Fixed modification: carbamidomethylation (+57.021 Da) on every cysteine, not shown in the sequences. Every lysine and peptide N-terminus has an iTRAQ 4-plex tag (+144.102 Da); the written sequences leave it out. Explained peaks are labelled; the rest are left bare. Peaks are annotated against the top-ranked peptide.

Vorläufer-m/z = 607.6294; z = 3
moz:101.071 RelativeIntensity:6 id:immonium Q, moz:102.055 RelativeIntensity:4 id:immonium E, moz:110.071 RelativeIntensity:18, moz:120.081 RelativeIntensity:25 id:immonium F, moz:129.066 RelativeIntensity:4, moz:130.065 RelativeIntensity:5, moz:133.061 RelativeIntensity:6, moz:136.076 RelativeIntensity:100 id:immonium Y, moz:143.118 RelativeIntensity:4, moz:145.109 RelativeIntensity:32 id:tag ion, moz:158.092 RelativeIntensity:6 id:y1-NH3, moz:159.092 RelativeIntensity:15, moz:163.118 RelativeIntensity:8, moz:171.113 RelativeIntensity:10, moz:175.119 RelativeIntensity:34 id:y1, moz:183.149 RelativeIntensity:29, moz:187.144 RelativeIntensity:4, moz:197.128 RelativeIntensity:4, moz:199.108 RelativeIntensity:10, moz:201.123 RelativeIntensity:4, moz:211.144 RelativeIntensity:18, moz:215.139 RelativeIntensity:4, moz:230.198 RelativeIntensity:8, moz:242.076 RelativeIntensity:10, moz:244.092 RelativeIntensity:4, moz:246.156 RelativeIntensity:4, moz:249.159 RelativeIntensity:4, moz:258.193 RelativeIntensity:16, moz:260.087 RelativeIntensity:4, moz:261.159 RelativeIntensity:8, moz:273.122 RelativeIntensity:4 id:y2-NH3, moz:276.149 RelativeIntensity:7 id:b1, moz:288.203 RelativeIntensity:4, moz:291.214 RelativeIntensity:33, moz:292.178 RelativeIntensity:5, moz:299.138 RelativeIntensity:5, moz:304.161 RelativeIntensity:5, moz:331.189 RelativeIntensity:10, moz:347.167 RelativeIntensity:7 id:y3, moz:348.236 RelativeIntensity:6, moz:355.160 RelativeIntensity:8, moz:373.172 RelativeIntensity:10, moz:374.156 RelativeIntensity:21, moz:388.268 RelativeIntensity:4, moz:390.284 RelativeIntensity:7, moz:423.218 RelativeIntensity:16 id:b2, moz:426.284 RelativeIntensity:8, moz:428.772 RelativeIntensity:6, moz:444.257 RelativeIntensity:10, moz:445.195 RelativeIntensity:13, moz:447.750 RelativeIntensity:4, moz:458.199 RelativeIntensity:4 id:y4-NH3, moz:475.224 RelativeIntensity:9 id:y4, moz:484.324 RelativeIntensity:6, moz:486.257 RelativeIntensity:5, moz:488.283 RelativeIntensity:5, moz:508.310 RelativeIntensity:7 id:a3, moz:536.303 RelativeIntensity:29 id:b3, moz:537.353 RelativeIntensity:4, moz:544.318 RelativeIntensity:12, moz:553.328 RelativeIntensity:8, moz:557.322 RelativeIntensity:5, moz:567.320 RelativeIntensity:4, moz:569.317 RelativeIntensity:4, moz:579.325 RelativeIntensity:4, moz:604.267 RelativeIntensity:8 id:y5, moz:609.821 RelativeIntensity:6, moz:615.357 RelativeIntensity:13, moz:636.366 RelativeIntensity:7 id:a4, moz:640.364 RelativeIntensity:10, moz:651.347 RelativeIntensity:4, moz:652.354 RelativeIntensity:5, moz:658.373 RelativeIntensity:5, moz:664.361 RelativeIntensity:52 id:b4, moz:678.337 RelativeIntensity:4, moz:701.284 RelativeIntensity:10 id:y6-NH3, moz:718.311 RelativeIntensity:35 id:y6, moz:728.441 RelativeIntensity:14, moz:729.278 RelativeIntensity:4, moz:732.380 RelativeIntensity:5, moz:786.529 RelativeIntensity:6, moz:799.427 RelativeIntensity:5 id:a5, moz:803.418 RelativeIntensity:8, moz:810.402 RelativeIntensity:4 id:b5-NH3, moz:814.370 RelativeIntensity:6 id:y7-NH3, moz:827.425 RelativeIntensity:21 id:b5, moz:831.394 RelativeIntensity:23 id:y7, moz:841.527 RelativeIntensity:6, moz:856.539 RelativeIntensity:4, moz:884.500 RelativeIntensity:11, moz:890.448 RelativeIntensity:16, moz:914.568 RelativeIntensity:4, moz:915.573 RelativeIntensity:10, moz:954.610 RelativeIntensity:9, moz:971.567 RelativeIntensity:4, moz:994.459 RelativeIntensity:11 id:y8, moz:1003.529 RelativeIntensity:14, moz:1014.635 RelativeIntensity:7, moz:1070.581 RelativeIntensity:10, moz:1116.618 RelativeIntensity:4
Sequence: MFLQYYLNEQGDR
Match confidence: near certain
Elemental formula: C79[13C]3H121N20[15N]O24S
Error: -1.2 ppm
Matched intensity: 44%
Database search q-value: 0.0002
Organism: Mus musculus
Observed mass: 1819.866 Da

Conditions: Origin (species): Mus musculus. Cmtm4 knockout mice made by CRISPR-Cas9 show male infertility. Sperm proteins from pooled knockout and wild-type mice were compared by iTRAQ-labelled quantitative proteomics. Sample conditions: material: sperm; itraq mix: Cmtm4 knockout and wild type. Protease used: trypsin. Tandem mass spectra were obtained on Q Exactive.